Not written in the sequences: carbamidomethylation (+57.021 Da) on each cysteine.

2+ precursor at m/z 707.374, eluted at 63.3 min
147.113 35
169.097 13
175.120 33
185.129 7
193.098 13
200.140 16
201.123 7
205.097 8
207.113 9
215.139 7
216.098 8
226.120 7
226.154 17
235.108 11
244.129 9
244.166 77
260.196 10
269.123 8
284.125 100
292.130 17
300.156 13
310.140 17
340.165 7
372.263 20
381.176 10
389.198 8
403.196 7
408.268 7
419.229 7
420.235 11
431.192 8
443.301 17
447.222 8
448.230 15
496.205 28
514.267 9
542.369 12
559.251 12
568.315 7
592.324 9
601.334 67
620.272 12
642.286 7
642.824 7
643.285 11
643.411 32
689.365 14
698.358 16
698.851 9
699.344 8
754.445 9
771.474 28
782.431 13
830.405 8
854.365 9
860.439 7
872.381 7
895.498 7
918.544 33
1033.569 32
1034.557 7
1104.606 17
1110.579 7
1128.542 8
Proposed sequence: (-17.03)-QTPADFQTVAKPK
Confidence in the match: 99%
Mods: cyclisation to pyroglutamate on the N-terminus | Formula: C64H100N16O20 | Monoisotopic mass: 1412.7300 Da | Bond coverage: 11 of 12 | Protein match: Fatty acid synthase (A0A8R2R2F9)
Peak labels:
147.113 y(1)
169.097 PA internal
200.140 AK internal
201.123 TV internal
226.154 y(2)-H2O
244.166 y(2)
284.125 PAD internal
292.130 b(3)-H2O
310.140 b(3)
372.263 y(3)
381.176 b(4)
431.192 PADF internal
443.301 y(4)
496.205 b(5)
542.369 y(5)
559.251 PADFQ internal
592.324 y(11)-H2O(2+)
601.334 y(11)(2+)
643.411 y(6)
754.445 y(7)-NH3
771.474 y(7)
854.365 b(8)-H2O
872.381 b(8)
918.544 y(8)
1033.569 y(9)
1104.606 y(10)

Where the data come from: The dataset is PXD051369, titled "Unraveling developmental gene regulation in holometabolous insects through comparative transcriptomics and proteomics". The sample was prepared from Bombyx mori. Sample conditions: material: whole animal; time: pupa, day 3 post-pupation; stage: pupa. Protease for the digest: trypsin. Recorded with HCD fragmentation (instrument: Orbitrap Exploris 480).